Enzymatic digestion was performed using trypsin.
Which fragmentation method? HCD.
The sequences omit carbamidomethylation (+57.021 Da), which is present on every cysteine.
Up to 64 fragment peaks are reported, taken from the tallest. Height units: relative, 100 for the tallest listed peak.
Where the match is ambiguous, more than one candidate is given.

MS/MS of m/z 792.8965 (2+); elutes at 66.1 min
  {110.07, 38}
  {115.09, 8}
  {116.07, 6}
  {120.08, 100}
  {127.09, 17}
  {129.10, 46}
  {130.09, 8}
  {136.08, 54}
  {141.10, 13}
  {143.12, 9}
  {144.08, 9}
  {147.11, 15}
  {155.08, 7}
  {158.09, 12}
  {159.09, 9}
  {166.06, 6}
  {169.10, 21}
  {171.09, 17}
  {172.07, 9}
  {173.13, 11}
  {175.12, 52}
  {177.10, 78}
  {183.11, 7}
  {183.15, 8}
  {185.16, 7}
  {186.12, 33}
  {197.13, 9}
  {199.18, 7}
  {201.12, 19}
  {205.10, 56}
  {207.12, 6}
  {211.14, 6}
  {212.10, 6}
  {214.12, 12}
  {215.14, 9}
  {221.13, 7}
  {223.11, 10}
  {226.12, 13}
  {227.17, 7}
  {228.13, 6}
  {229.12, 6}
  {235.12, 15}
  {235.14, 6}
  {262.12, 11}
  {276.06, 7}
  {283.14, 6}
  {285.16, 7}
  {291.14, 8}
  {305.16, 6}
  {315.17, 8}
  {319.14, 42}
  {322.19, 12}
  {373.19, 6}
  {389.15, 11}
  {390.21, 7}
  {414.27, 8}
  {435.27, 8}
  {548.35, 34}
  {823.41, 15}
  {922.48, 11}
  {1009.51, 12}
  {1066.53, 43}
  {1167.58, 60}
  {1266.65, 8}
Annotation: y1+ +R = 175.12, y2+ +F = 322.19, y3+ +L = 435.27, y4+ +L = 548.35, y6+ +CD = 823.41, y7+ +V = 922.48, y8+ +S = 1009.51, y9+ +G = 1066.53, y10+ +T = 1167.58, y11+ +V = 1266.65, b2+ +GF = 205.10, b3+ +N = 319.14, y1-NH3+ = 158.09, y2-NH3+ = 305.16, a2+ = 177.10, VT-CO internal = 173.13, VT-H2O internal = 183.11, NV-CO internal = 186.12, LL-CO internal = 199.18, VT internal = 201.12, NV internal = 214.12, LL internal = 227.17, DL internal = 229.12, FN internal = 262.12, CD internal = 276.06, NVT internal = 315.17, CDL internal = 389.15, imm F = 120.08
Candidate peptides: {"GFNVTGSVCDLLFR": "confident"}
PTMs: only the fixed ones; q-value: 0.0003; Observed mass: 1583.778 Da; Order not fixed by the main ion series: G1-F2, C9-D10